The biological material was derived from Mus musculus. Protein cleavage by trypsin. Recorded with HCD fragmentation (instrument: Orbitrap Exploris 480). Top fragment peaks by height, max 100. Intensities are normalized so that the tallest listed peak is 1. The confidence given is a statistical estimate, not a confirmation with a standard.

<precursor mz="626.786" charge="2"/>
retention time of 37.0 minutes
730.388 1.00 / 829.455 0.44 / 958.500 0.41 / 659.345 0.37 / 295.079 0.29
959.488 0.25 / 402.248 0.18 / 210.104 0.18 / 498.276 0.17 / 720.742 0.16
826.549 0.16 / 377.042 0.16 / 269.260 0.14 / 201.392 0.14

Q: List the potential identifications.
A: {"M(+15.99)M(+15.99)EVAAADVQR": 0.99}

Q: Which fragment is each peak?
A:
- b2, 295.079
- y3, 402.248
- y6, 659.345
- y7, 730.388
- y8, 829.455
- y9, 958.500

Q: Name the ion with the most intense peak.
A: m/z 730.388 is labelled y7, which refers to the last 7 residues (AAADVQR), charge 1+.

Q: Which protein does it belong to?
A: Cytosolic non-specific dipeptidase (Cndp2, Q9D1A2), residues 44 to 54.

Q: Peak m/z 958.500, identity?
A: Assignment for m/z 958.500: y9, i.e. the last 9 residues (EVAAADVQR), charge 1+.